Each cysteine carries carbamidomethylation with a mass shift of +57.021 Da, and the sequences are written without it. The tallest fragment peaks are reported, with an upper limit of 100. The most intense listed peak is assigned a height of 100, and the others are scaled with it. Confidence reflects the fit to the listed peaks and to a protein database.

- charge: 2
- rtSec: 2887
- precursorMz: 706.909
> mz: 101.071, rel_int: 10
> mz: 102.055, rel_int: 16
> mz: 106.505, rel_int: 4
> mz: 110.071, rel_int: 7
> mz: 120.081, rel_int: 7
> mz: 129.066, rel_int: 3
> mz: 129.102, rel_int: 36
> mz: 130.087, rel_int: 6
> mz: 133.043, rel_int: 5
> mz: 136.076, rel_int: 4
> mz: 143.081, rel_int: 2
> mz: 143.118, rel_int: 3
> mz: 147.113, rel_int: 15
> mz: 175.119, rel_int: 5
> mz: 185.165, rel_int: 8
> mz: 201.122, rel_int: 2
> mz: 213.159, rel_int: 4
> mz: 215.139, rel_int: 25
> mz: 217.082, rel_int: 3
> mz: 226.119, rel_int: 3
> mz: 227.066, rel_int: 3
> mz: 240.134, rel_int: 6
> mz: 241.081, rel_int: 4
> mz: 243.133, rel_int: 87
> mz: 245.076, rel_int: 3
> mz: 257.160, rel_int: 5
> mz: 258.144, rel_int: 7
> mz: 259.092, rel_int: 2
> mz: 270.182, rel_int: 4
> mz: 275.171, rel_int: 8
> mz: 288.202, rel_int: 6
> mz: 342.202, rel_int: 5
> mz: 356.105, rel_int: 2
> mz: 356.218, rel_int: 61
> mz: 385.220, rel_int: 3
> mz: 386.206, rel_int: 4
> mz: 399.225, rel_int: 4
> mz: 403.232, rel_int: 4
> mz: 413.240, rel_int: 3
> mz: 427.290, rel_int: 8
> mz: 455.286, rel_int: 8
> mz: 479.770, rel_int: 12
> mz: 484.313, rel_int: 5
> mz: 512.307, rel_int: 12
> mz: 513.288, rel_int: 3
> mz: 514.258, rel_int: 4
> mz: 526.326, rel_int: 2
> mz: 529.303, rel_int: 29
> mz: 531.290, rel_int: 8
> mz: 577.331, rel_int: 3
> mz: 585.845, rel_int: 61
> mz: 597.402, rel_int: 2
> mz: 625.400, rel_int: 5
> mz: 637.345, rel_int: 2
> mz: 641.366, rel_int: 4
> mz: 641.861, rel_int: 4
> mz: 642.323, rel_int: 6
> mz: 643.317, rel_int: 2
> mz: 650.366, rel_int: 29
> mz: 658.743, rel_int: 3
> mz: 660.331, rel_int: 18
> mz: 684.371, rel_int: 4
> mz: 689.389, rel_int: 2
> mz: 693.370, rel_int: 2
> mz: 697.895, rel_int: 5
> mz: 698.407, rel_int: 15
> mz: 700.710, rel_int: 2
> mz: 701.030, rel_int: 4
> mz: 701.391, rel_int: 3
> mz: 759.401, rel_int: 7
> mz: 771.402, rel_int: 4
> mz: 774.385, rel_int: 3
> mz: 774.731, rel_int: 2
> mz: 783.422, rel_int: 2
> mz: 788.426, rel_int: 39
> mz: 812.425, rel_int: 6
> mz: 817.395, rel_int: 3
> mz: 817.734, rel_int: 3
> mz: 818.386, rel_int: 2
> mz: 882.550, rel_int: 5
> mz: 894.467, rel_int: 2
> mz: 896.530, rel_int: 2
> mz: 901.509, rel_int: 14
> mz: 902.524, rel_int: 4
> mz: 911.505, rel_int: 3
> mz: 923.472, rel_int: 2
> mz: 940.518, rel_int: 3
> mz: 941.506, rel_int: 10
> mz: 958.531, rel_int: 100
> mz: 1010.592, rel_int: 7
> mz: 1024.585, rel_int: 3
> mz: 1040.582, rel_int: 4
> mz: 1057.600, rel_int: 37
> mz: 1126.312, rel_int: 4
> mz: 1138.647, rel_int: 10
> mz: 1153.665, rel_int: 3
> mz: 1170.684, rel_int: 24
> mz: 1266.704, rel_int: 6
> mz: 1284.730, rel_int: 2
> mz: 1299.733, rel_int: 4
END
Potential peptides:
1) IELVGIKEQQQK, 0.99
Elemental formula: C62H109N17O20; Calculated monoisotopic mass: 1411.8035 Da; Share of listed intensity explained: 80%; Backbone bonds with an ion: 11 of 11; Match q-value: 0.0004; Residues the ladder does not order: none
Peak identities:
y8	958.531
b2	243.133
y10(2+)	585.845
b3	356.218
y6	788.426
y9	1057.600
y1-H2O	129.102
y9(2+)	529.303
y11(2+)	650.366
a2	215.139
y10	1170.684
y5	660.331
immonium E	102.055
y1	147.113
y7	901.509
b5	512.307
y8(2+)	479.770
immonium Q	101.071
y8-NH3	941.506
b10	1138.647
y2	275.171
int. LV-CO	185.165
a4	427.290
b4	455.286
y4	531.290
y2-NH3	258.144
b9	1010.592
y5-H2O	642.323
b11	1266.704
y1-NH3	130.087
a5	484.313
int. ELV	342.202
y2-H2O	257.160
y4-NH3	514.258
y9-NH3	1040.582
y3	403.232
int. ELVG	399.225
int. LV	213.159
y3-NH3	386.206
int. LVG	270.182
y11	1299.733
y6-NH3	771.402
y11-H2O(2+)	641.366
y10-NH3(2+)	577.331
y3-H2O	385.220
y8-H2O	940.518
y10-NH3	1153.665

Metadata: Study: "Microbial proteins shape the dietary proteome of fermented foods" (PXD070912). Experimental condition: material: tempeh; extract: SDS lysate, S-Trap tryptic peptides. Digestion protease: trypsin. Data were collected with HCD fragmentation on Orbitrap Exploris 480.